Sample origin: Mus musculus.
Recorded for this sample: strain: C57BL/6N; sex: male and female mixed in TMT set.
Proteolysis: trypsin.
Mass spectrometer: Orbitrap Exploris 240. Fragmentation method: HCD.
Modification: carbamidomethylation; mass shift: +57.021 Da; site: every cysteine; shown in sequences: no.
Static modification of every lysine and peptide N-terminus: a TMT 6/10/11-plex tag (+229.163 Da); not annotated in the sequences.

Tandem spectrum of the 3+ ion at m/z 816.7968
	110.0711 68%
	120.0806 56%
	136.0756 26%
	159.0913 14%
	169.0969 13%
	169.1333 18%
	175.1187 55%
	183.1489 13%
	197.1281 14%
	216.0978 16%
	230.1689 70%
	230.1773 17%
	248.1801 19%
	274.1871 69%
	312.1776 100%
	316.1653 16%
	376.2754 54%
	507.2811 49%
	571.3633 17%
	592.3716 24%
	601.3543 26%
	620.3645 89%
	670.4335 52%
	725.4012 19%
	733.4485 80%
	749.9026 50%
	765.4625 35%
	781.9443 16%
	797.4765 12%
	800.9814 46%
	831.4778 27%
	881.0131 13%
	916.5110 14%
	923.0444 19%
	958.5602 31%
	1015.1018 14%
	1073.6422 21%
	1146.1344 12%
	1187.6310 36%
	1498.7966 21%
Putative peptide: ESQFLKEELVVAVEDVR (confidence 90%)
Formula: C104[13C]8H184N24[15N]2O34
Theoretical neutral mass: 2447.3677 Da
Share of listed intensity explained: 24%
Cleavages seen: 6 of 16
Source protein: Catenin alpha-1 (Ctnna1, P26231)
Position in protein: 82-98
Measured neutral mass: 2447.369 Da
Order not shown by the fragments: E1-E8, A12-D15
Identified fragments: {"F immonium": 120.08, "y1": 175.12, "tag ion": 230.17, "y2": 274.19, "b8²⁺": 725.40, "b9²⁺": 781.94, "b10²⁺": 831.48, "b11²⁺": 881.01}